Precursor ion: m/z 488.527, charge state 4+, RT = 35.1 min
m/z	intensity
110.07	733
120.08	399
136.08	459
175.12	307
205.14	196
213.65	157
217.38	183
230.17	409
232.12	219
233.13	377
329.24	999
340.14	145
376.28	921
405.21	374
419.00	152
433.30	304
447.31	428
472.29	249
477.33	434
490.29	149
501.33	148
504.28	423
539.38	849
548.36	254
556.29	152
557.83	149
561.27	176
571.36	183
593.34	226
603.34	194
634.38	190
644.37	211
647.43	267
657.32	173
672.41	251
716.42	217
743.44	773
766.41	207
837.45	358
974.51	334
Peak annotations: 175.12 y1+ +R | 405.21 y3+ +TE | 504.28 y4+ +V | 603.34 y5+ +V | 766.41 y6+ +Y | 837.45 y7+ +A | 974.51 y8+ +H | 556.29 y9++ +H | 657.32 y11++ +AM | 329.24 b1+ +(+229.16)-V | 539.38 b3+ +PL | 557.83 b8++ | 593.34 b9++ +A | 340.14 int AMH | 110.07 imm(H) | 136.08 imm(Y) | 230.17 tag ion
Candidate sequences:
  (+229.16)-VPLVAMHHAYVVTER, 0.99
Modified residues: a TMT 6/10/11-plex tag on the N-terminus; Formula: C86[13C]4H144N23[15N]O22S; Monoisotopic mass: 1950.0712 Da; Backbone bonds with an ion: 11 of 14; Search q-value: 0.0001; Protein: Sarcosine dehydrogenase, mitochondrial (Sardh, Q64380); Observed mass: 1950.079 Da

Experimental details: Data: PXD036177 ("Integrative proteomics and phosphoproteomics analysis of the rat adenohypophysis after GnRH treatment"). This sample is of Rattus norvegicus origin. The sample: material: adenohypophysis; multiplexed conditions: negative control and GnRH (gonadorelin) treated. Enzymatic digestion was performed using trypsin. Setup: Q Exactive HF, HCD.